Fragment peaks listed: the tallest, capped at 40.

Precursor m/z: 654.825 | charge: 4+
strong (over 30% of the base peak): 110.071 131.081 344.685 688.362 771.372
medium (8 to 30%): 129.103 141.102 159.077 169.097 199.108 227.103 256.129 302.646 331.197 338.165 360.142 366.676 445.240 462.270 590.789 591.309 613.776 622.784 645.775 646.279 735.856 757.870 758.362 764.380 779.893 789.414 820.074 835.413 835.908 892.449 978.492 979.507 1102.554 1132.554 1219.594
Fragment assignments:
y4 462.270
y5 591.309
y6 688.362
y6^2+ 344.685
y7 789.414
y11 1132.554
y12 1219.594
y15^2+ 757.870
y18^2+ 892.449
y25^3+ 820.074
b2 159.077
b3 256.129
b12 1102.554
y4-17 445.240
a2 131.081
internal AP-28 141.102
internal AP 169.097
internal TP 199.108
internal PE 227.103
imm H 110.071
Best match: SAPASPNHAGVLSAHSSGAQTPESLSR
Assignment confidence: good
PTMs: none
Backbone bonds with an ion: 10 of 26
From protein: Forkhead box protein K2 (Foxk2, Q3UCQ1)
Location: 360-386
Measured neutral mass: 2615.271 Da
Residues the ladder does not order: S1-A2, A4-A9, G10-L12, S13-H15, S17-Q20, S24-R27

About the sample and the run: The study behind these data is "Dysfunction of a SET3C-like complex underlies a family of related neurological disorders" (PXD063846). The biological material was derived from Mus musculus. Immunoprecipitation of tagged baits from transfected human 293 cells; in-gel or FASP trypsin digestion; nanoLC on 50 cm EASY-Spray C18 column, 190 min gradient; Orbitrap Fusion Lumos DDA or Orbitrap Exploris 480 DIA; MaxQuant. Experimental condition: strain: Flp-In T-REx 293; material: cells; genotype: TBLR1 knockout; treatment: bait: wild-type TBLR1-mCherry. Digestion was done with trypsin. Ions fragmented via HCD.